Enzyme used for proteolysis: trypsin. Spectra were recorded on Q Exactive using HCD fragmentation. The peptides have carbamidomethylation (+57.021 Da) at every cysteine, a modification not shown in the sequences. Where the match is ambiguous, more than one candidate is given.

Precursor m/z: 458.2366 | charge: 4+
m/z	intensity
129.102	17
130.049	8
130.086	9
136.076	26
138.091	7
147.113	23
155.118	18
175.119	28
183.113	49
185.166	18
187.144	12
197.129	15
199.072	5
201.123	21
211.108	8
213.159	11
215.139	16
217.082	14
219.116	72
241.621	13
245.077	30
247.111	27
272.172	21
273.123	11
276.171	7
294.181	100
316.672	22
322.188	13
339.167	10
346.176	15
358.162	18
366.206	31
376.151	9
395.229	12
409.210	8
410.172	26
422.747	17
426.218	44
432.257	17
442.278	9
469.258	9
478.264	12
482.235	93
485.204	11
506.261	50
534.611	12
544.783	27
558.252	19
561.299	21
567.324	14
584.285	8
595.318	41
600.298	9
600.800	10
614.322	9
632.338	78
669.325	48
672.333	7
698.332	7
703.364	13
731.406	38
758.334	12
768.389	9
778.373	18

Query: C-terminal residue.
The residue is arginine (R).

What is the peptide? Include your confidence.
EVDRLEDELVAEKER [near certain]

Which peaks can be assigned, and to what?
175.119 = y1+, 201.123 = a2+, 211.108 = b2-H2O+, 241.621 = b4-H2O++, 316.672 = y5++, 358.162 = internal LED, 366.206 = y6++, 422.747 = y7++, 432.257 = y3+, 478.264 = y8-H2O++, 482.235 = b4-H2O+, 534.611 = y13+++, 544.783 = y9++, 561.299 = y4+, 595.318 = b5-H2O+, 600.298 = y10-H2O++, 600.800 = y10-H2O++ M+1, 614.322 = y5-H2O+, 632.338 = y5+, 731.406 = y6+
Further peaks fit a co-eluting peptide: M[Oxidation]VYPDFK (2+, m/z 458.22): 147.113 = y1+, 247.111 = b2+, 294.181 = y2+, 409.210 = y3+, 410.172 = b3+, 506.261 = y4+, 669.325 = y5+, 768.389 = y6+